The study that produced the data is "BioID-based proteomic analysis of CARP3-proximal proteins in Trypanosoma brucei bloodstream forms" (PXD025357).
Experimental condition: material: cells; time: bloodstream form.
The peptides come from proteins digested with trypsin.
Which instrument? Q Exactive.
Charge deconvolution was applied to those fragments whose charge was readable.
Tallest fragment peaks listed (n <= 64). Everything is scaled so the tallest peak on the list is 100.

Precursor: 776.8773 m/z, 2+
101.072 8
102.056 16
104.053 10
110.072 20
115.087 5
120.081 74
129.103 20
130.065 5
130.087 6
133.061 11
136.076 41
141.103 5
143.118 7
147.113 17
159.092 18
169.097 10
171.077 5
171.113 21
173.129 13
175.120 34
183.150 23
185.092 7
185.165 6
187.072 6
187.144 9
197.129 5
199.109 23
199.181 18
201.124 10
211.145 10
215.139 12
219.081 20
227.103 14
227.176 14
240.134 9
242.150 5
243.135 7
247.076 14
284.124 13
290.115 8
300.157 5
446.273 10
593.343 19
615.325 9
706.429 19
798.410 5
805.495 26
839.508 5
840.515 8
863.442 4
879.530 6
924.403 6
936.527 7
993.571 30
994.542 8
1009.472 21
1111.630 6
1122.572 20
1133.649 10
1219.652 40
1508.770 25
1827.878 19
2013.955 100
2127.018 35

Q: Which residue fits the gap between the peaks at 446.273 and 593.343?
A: Gap of 147.070 observed, consistent with residue mass 147.068 for phenylalanine (F).

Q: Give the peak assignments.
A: y1 +R 175.12, y4 +ASL 446.27, y5 +F 593.34, y6 +L 706.43, y7 +V 805.50, y8 +M 936.53, y11 +PEG 1219.65, b2 +DM 247.08, a2 219.08, internal PEG 284.12, E immonium 102.06, M immonium 104.05, F immonium 120.08

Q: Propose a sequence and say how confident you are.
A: {"DMSPEGMVLFASLR": "almost certain"}

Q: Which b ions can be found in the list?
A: b2.

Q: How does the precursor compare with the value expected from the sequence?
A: Calculation gives m/z 776.8785, hence an error of -1.6 ppm.

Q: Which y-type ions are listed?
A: y1, y4, y5, y6, y7, y8 and y11.

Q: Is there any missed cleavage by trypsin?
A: No.